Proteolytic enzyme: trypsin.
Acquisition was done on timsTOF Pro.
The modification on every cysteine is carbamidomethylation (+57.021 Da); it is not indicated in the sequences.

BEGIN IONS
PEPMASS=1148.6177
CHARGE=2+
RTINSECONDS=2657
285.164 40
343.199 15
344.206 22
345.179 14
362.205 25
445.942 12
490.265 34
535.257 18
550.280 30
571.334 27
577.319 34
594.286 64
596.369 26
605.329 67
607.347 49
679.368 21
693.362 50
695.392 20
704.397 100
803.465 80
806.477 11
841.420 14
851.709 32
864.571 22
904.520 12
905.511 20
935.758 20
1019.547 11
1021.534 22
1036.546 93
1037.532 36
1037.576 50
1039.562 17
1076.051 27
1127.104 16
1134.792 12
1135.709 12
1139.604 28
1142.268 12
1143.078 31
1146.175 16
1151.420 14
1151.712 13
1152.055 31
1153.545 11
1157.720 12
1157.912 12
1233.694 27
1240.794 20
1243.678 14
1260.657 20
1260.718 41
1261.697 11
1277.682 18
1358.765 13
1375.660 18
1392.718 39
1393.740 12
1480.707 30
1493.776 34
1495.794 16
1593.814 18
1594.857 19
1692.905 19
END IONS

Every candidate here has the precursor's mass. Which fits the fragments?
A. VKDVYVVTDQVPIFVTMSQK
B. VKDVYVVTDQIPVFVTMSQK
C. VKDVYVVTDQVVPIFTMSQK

Choice B, VKDVYVVTDQIPVFVTMSQK. Count the b and y ions that match: 12 for A, 14 for B and 11 for C.

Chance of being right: 0.99
Peak annotations: 343.199 -> b3 | 345.179 -> y3-NH3 | 362.205 -> y3 | 594.286 -> y5 | 605.329 -> b5 | 679.368 -> b12^2 | 693.362 -> y6 | 704.397 -> b6 | 803.465 -> b7 | 904.520 -> b8 | 1019.547 -> b9 | 1036.546 -> y9 | 1139.604 -> precursor-H2O^2 | 1243.678 -> b11-NH3 | 1260.657 -> y11-NH3 | 1277.682 -> y11 | 1392.718 -> y12 | 1493.776 -> y13